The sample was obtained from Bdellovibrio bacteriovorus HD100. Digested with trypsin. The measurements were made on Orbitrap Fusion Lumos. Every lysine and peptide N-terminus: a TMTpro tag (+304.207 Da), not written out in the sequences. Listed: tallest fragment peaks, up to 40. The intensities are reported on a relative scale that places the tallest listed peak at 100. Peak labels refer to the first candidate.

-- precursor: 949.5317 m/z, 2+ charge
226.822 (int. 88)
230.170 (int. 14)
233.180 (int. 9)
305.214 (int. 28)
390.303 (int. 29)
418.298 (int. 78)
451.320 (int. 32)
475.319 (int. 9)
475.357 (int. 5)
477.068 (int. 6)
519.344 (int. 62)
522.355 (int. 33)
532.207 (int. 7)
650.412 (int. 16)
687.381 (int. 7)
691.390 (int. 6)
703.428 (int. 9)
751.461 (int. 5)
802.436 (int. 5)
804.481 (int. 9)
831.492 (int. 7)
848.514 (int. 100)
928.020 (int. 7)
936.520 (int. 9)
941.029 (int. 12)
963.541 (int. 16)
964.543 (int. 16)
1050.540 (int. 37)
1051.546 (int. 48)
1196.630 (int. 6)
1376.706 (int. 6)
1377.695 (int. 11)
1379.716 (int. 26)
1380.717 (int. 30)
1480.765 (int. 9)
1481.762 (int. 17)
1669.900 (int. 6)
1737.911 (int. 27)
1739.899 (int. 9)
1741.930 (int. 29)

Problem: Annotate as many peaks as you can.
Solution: y5 = 848.514, b1 = 418.298, b2 = 519.344, b7 M+1 = 1051.546, b7 = 1050.540, y2 = 522.355, y1 = 451.320, y10 M+1 = 1380.717, a1 = 390.303, tag ion = 305.214, y10 = 1379.716, y6 M+1 = 964.543, y6 = 963.541, y3 = 650.412, b5 = 804.481, y11 = 1480.765, b4 = 703.428, internal-PSTMD = 532.207, y5-NH3 = 831.492, b10 = 1376.706, y4 = 751.461

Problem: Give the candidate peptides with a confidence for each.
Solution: ITPSTMDPTQAK
Probability: 99%

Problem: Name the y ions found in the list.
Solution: y1, y2, y3, y4, y5, y6, y10 and y11.

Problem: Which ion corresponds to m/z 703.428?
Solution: The annotation at m/z 703.428 is b4, which stands for the first 4 residues (ITPS), charge 1+.